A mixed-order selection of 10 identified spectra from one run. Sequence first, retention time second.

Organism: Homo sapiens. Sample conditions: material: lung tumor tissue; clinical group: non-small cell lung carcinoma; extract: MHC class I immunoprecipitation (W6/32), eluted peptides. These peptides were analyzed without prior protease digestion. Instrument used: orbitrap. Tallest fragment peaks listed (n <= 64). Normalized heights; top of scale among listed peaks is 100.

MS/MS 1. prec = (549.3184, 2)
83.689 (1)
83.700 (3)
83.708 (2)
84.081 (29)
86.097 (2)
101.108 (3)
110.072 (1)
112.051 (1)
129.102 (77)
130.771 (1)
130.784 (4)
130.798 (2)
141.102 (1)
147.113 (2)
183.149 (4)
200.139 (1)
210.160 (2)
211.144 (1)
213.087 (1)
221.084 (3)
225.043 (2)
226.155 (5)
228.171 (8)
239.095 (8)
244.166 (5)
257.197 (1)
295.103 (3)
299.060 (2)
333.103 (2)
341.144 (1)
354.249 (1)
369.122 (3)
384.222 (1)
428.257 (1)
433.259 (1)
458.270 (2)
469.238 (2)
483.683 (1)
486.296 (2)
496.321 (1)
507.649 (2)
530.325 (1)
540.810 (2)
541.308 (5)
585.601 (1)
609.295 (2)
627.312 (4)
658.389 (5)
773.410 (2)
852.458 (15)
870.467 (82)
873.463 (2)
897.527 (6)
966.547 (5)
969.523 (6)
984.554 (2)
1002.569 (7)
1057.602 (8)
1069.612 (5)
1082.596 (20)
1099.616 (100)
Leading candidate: KVPDQKGTPK (firm, 99%)
Interpreted peaks: 870.467 -> y8, 129.102 -> y1-H2O, 84.081 -> imm(K-NH3), 852.458 -> y8-H2O, 228.171 -> b2, 226.155 -> y2-H2O, 244.166 -> y2, 658.389 -> y6, 627.312 -> int(PDQKGT), 101.108 -> a1, 773.410 -> y7, 469.238 -> int(PDQK), 210.160 -> b2-H2O, 540.810 -> precursor-NH3(2+), 147.113 -> y1, 384.222 -> y4-H2O, 530.325 -> y5, 341.144 -> int(PDQ), 211.144 -> b2-NH3
Recorded at 14.8 min

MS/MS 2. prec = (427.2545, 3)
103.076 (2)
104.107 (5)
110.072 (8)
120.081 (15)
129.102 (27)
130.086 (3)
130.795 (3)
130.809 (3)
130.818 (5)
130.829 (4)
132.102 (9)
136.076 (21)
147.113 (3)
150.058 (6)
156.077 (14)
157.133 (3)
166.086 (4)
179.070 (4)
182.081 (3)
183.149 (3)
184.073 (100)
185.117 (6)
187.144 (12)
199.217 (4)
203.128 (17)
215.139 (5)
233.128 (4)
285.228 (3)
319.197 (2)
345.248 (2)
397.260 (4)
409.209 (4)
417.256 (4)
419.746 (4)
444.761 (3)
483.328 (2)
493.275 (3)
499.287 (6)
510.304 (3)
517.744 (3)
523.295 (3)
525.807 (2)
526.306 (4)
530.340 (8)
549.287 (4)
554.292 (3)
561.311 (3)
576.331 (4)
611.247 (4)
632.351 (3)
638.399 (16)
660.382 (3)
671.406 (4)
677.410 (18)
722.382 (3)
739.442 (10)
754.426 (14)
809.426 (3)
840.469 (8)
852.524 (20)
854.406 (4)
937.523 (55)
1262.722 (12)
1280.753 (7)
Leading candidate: KTLPYFIRNK (firm, 99%)
Interpreted peaks: 937.523 -> y7, 129.102 -> y1-H2O, 136.076 -> imm(Y), 677.410 -> y5, 120.081 -> imm(F), 530.340 -> y4, 840.469 -> y6, 576.331 -> y9(2+), 417.256 -> y3, 510.304 -> b8(2+), 660.382 -> y5-NH3, 147.113 -> y1, 130.086 -> y1-NH3, 525.807 -> y8(2+)
Recorded at 48.1 min

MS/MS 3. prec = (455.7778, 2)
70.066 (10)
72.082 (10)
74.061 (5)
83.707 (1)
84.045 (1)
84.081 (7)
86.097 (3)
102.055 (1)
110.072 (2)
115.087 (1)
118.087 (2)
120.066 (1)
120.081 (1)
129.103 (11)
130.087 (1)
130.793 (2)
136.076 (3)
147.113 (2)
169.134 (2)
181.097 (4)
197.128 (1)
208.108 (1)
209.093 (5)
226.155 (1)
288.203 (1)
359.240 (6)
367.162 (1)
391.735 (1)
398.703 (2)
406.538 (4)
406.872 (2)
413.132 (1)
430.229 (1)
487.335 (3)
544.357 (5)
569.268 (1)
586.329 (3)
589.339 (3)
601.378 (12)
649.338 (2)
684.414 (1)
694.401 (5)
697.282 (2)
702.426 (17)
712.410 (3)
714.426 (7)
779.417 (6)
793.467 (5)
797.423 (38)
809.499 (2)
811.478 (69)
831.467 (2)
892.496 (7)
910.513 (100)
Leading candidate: VPKRPAGSV (firm, 99%)
Interpreted peaks: 811.478 -> y8, 72.082 -> imm(V), 70.066 -> imm(P), 84.081 -> imm(K-NH3), 714.426 -> y7, 793.467 -> b8, 586.329 -> y6, 118.087 -> y1, 169.134 -> a2, 197.128 -> b2, 430.229 -> y5
Recorded at 24.7 min

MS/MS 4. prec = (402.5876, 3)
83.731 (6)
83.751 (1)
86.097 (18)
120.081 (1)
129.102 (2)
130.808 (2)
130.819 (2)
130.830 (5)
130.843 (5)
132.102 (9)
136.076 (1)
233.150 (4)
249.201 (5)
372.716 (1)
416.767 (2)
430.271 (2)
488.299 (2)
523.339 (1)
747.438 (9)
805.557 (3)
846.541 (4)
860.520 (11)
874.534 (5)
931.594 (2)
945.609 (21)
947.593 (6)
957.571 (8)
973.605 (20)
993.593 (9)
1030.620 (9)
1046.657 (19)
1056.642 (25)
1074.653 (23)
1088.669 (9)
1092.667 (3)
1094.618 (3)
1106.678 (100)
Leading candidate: VPRTHRLITL (firm, 99%)
Interpreted peaks: 1106.678 -> y9, 1056.642 -> b9-H2O, 1074.653 -> b9, 945.609 -> a8, 973.605 -> b8, 1046.657 -> a9, 86.097 -> imm(L/I), 860.520 -> b7, 132.102 -> y1, 747.438 -> b6, 1088.669 -> y9-H2O, 233.150 -> y2
Recorded at 53.2 min

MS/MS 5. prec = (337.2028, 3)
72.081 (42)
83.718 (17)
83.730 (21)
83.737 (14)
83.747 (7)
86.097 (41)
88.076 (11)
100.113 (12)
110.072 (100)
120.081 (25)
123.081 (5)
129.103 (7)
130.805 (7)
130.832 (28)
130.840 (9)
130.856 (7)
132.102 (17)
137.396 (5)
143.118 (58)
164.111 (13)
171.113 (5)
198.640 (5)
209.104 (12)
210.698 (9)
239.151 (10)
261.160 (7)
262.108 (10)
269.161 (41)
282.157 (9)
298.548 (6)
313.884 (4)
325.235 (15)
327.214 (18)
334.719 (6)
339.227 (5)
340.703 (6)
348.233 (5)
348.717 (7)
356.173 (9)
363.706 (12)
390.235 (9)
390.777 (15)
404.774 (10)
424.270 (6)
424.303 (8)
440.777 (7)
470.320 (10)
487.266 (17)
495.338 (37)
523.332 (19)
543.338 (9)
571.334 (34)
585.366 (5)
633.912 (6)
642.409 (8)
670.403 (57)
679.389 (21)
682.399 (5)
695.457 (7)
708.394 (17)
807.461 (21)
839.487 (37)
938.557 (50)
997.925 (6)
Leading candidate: AVRPVFAHL (firm, 99%)
Interpreted peaks: 110.072 -> imm(H), 143.118 -> a2, 670.403 -> b6, 938.557 -> y8, 72.081 -> imm(V), 269.161 -> y2, 86.097 -> imm(L/I), 839.487 -> y7, 495.338 -> a5, 120.081 -> imm(F), 523.332 -> b5, 327.214 -> b3, 487.266 -> y4, 132.102 -> y1, 164.111 -> b3(2+), 209.104 -> int(AH), 356.173 -> int(FAH), 642.409 -> a6, 424.270 -> b4, 171.113 -> b2
Recorded at 60.8 min

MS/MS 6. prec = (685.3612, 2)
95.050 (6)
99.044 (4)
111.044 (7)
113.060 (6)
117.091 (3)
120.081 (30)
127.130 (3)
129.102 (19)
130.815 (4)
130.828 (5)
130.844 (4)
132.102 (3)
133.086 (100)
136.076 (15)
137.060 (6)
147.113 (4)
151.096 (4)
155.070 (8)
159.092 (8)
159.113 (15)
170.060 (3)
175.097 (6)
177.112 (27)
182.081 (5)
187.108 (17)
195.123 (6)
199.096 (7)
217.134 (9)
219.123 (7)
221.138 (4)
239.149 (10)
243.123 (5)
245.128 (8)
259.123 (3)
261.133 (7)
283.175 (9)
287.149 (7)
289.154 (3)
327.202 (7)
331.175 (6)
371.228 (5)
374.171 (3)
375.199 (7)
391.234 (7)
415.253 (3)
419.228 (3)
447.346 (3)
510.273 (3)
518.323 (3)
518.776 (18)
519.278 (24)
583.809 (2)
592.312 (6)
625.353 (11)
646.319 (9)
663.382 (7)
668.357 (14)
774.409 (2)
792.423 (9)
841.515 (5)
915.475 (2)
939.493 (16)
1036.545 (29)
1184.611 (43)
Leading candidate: SVFPFESGKPFK (firm, 99%)
Interpreted peaks: 120.081 -> imm(F), 1036.545 -> y9, 129.102 -> y1-H2O, 518.776 -> y9(2+), 187.108 -> b2, 939.493 -> y8, 159.113 -> a2, 283.175 -> int(GKP), 646.319 -> int(PFESGK), 792.423 -> y7, 663.382 -> y6, 391.234 -> y3, 592.312 -> y10(2+), 147.113 -> y1, 374.171 -> int(PFE), 774.409 -> y7-H2O
Recorded at 68.6 min

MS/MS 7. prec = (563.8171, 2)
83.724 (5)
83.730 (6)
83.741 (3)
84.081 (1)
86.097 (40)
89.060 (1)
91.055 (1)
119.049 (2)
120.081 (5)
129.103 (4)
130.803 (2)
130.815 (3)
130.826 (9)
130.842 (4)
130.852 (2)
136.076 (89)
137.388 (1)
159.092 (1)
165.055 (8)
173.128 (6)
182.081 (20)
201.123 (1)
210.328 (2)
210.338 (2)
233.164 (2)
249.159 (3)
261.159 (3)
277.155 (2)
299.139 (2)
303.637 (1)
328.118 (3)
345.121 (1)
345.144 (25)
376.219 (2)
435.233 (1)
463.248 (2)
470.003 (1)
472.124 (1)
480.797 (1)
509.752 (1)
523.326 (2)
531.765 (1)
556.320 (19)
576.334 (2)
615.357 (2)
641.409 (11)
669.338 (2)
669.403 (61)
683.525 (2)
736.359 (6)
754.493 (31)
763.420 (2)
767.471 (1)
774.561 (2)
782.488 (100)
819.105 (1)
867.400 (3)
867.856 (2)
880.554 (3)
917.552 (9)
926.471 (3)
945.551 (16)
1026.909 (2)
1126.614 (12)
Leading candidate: RVVSNLLYY (firm, 99%)
Interpreted peaks: 782.488 -> b7, 136.076 -> imm(Y), 669.403 -> b6, 86.097 -> imm(L/I), 754.493 -> a7, 345.144 -> y2, 182.081 -> y1, 556.320 -> b5, 945.551 -> b8, 641.409 -> a6, 917.552 -> a8, 249.159 -> int(LY-CO), 277.155 -> int(LY)
Recorded at 68.6 min

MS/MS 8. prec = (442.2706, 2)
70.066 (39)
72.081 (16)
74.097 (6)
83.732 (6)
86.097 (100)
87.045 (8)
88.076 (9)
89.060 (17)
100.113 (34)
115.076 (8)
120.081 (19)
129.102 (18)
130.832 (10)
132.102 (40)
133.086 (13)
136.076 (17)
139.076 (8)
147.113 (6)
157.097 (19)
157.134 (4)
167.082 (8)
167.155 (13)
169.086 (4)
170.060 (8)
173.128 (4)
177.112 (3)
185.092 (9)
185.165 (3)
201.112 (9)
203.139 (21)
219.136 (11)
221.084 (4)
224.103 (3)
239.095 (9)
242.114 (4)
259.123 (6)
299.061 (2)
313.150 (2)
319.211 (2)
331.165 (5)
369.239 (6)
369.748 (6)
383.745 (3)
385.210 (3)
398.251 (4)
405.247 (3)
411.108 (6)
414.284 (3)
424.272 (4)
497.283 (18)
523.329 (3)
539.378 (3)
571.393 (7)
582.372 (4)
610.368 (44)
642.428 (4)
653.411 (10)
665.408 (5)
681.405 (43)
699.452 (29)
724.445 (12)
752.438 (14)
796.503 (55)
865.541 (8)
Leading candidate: SPGAVRALL (good, 85%); alternatively SPGAVRLAL (speculative, 5%)
The peaks leave doubt about the order of one residue pair.
Interpreted peaks (best match): 86.097 -> imm(L/I), 796.503 -> y8, 132.102 -> y1, 70.066 -> imm(P), 699.452 -> y7, 157.097 -> a2, 72.081 -> imm(V), 752.438 -> b8, 724.445 -> a8, 185.092 -> b2, 167.082 -> b2-H2O, 571.393 -> y5, 242.114 -> b3, 398.251 -> int(AVRA), 642.428 -> y6, 224.103 -> b3-H2O, 313.150 -> b4
Recorded at 61.3 min

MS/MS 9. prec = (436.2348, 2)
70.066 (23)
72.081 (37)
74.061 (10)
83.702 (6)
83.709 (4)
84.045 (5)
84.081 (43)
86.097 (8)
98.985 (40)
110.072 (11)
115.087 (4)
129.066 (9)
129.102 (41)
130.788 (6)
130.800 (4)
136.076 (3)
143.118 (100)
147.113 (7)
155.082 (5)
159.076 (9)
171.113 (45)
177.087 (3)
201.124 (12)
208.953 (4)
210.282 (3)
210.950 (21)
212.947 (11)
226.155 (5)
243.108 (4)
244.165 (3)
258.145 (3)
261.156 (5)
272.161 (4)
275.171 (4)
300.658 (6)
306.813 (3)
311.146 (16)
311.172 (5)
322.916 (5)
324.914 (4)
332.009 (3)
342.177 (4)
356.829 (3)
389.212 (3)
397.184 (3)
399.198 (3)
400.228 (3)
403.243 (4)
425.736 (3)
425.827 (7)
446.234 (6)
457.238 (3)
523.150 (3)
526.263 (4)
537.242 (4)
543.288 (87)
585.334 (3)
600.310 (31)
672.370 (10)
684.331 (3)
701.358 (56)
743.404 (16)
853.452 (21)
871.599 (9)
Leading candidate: AVTGPGNQK (firm, 99%)
Interpreted peaks: 143.118 -> a2, 543.288 -> y5, 701.358 -> y7, 171.113 -> b2, 84.081 -> imm(K-NH3), 129.102 -> y1-H2O, 72.081 -> imm(V), 600.310 -> y6, 70.066 -> imm(P), 201.124 -> int(VT), 74.061 -> imm(T), 159.076 -> int(TG), 147.113 -> y1, 446.234 -> y4, 300.658 -> y6(2+), 84.045 -> imm(Q-NH3), 311.172 -> b4-H2O, 155.082 -> int(GP), 243.108 -> int(NQ), 342.177 -> y7-H2O(2+), 526.263 -> y5-NH3, 275.171 -> y2, 272.161 -> b3, 397.184 -> int(PGNQ), 244.165 -> a3, 389.212 -> y3, 684.331 -> y7-NH3, 258.145 -> y2-NH3
Recorded at 16.6 min

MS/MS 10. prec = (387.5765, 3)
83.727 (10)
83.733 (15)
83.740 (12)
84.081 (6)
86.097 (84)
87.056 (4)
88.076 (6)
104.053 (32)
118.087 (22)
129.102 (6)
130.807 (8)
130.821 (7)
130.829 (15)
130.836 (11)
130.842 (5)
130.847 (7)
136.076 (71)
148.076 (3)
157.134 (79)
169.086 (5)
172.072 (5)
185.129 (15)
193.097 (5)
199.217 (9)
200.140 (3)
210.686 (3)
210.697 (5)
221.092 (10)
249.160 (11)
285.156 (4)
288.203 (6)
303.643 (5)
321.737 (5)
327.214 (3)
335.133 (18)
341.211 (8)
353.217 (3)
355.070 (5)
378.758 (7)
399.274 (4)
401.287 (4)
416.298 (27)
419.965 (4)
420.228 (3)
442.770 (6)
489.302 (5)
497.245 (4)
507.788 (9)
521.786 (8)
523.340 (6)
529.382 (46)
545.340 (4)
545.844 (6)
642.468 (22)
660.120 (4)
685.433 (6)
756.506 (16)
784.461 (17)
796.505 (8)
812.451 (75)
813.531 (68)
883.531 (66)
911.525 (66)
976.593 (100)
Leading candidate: ALYGNLILRK (firm, 99%)
Interpreted peaks: 976.593 -> y8, 86.097 -> imm(L/I), 157.134 -> a2, 136.076 -> imm(Y), 813.531 -> y7, 529.382 -> y4, 416.298 -> y3, 642.468 -> y5, 335.133 -> int(YGN), 756.506 -> y6, 185.129 -> b2, 221.092 -> int(YG), 796.505 -> y7-NH3, 378.758 -> y6(2+), 129.102 -> y1-H2O, 84.081 -> imm(K-NH3), 193.097 -> int(YG-CO), 172.072 -> int(GN), 321.737 -> y5(2+), 87.056 -> imm(N), 285.156 -> int(GNL), 545.340 -> y9(2+), 399.274 -> y3-NH3, 200.140 -> y3-NH3(2+)
Recorded at 60.3 min